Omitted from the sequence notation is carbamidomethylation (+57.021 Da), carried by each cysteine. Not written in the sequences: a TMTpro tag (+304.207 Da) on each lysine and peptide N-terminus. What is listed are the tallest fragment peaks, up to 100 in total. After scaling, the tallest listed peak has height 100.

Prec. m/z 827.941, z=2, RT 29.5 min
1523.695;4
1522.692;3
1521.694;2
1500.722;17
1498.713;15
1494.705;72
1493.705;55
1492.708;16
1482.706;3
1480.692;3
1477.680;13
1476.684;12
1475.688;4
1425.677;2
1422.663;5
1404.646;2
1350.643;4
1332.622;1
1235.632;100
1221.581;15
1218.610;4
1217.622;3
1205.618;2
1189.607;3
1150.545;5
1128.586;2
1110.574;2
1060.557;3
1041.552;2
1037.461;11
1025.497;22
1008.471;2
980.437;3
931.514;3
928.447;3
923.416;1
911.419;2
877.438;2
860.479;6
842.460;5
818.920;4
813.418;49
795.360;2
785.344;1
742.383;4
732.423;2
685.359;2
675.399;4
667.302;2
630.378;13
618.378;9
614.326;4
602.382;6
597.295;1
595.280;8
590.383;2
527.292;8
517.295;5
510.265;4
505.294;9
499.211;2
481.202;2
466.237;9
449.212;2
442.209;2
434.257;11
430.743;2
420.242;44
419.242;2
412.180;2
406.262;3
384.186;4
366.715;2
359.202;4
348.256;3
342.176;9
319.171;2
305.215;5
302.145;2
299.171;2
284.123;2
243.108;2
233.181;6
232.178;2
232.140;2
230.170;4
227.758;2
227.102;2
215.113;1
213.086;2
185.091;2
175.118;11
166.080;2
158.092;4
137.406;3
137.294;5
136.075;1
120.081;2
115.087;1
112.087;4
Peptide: DPLPDAGASPAPSR (very strong)
Mods: only the fixed ones
Molecular formula: C65[13C]7H116N18[15N]2O24
Bonds covered: 11 of 13
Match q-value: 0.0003
From protein: Protein phosphatase 1D (PPM1D, O15297)
Organism: Homo sapiens
Observed mass: 1653.867 Da
Annotated peaks: immonium R-NH3 (112.087); y1-NH3 (158.092); y1 (175.118); int. SP (185.091); int. PD (213.086); int. PDA (284.123); cleaved tag (305.215); y3-NH3 (342.176); y3 (359.202); int. PDAGA (412.180); b1 (420.242); int. PDAGAS (499.211); y5-NH3 (510.265); b2 (517.295); y5 (527.292); y6-NH3 (597.295); a3 (602.382); y6 (614.326); b3 (630.378); y7 (685.359); y8 (742.383); y9 (813.418); b5 (842.460); y10-NH3 (911.419); y10 (928.447); y11-NH3 (1008.471); y11 (1025.497); b8 (1041.552); b9-H2O (1110.574); b9 (1128.586); y13-H2O (1217.622); y13-NH3 (1218.610); y13 (1235.632)
Probably mixed in: EALGGQAEEFSGR, 2+, precursor 827.93. Ions: y2 (232.140); y3 (319.171); y4 (466.237); b2 (505.294); y5 (595.280); b3 (618.378); b4 (675.399); b5 (732.423); y7 (795.360); b6 (860.479); y8 (923.416); b7 (931.514); y9 (980.437); y10 (1037.461); b8 (1060.557); y11 (1150.545); b9 (1189.607); y12 (1221.581)

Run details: Sample species: Homo sapiens. Experimental condition: material: cells. Digestion of the proteins employed trypsin. Fragmentation technique: HCD.